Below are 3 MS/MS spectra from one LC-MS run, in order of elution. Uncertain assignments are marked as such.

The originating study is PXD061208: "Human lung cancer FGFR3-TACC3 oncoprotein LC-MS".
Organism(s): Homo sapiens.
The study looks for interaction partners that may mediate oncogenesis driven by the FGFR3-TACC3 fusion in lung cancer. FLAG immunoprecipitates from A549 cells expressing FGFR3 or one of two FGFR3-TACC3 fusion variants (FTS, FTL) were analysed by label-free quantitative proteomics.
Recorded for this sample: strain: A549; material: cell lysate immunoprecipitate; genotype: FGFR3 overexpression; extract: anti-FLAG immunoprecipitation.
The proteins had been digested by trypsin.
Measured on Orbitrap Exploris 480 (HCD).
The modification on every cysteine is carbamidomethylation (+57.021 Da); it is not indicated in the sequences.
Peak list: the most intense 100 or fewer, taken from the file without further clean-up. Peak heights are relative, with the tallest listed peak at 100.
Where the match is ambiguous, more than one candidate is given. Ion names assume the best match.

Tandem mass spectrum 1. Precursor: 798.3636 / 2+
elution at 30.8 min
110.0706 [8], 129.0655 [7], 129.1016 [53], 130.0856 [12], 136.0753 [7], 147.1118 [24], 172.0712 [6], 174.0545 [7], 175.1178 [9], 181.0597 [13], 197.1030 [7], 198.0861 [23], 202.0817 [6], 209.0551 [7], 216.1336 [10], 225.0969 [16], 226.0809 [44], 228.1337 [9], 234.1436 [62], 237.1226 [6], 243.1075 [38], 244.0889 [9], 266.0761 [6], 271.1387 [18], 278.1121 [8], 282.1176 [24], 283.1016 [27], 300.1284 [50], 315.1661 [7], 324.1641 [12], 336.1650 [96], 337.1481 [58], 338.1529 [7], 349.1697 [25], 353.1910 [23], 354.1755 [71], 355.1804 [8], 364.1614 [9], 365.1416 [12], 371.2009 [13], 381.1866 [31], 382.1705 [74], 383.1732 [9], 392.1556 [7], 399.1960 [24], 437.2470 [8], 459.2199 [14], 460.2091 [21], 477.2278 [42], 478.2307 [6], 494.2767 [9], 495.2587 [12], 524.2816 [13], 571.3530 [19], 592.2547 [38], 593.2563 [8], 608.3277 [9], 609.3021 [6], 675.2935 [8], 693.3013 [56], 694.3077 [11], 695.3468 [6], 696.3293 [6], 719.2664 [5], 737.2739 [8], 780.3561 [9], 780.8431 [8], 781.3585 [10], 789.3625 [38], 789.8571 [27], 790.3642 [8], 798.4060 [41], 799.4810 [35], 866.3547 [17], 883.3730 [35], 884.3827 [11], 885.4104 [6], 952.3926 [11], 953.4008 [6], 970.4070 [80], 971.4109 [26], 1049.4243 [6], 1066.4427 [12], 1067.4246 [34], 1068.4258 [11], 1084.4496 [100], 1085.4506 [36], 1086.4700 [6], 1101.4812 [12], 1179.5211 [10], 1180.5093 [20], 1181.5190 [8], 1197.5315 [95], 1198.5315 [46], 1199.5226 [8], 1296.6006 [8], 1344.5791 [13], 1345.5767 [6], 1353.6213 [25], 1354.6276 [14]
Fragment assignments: nothing assigned
Candidates: no confident match

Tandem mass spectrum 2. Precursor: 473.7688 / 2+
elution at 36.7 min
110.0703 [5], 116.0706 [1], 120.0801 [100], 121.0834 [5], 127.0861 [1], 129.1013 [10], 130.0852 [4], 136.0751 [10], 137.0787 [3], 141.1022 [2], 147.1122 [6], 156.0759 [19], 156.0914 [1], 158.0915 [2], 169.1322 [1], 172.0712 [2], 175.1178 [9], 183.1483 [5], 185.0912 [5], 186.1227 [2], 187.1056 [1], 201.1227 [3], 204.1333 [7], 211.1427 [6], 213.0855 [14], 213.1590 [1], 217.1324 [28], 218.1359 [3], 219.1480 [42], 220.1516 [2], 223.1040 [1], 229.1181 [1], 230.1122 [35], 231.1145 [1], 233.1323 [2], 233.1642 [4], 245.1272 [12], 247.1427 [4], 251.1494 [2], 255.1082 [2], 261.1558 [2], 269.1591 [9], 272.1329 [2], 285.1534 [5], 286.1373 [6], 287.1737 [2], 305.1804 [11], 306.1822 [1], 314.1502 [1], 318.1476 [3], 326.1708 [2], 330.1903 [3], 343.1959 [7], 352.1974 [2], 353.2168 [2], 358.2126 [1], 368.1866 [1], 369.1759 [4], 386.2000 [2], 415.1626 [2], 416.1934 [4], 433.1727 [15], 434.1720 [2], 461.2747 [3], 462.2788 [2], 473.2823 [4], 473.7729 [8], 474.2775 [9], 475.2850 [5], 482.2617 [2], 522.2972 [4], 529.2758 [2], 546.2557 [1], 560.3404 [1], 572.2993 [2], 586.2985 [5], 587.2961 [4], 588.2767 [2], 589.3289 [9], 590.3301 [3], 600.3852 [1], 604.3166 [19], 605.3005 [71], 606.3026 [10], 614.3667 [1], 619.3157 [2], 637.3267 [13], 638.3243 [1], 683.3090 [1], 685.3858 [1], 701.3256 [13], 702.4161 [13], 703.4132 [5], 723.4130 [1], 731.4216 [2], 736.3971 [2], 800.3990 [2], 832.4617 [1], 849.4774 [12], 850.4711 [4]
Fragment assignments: nothing assigned
Candidates: unknown

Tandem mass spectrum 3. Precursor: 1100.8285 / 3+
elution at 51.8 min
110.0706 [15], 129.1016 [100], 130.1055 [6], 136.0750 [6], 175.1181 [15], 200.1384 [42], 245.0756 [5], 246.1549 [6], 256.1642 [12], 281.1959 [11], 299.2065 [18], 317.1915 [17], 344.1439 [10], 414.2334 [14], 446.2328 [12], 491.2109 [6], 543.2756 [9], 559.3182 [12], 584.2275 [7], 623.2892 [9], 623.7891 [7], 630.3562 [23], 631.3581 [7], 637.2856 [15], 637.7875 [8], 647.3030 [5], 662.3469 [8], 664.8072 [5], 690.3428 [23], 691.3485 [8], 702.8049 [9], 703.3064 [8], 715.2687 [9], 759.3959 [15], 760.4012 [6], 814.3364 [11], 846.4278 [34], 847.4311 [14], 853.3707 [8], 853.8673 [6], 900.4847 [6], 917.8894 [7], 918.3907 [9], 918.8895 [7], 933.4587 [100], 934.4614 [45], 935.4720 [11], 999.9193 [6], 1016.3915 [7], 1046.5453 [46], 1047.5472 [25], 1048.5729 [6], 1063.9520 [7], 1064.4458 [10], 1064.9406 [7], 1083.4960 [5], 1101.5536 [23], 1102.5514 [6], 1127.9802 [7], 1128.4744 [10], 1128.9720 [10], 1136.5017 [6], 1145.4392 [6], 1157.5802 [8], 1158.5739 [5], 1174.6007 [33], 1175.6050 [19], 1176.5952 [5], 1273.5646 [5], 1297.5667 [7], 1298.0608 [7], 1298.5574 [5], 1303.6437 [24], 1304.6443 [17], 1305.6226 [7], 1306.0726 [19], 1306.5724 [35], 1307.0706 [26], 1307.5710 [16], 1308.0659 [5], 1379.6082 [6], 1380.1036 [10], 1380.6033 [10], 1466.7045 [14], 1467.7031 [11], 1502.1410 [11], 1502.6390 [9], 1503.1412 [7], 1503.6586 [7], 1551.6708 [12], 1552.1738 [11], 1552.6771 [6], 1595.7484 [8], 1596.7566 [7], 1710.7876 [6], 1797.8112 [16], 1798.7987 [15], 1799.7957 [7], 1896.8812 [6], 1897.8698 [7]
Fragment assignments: nothing assigned
Candidates: none found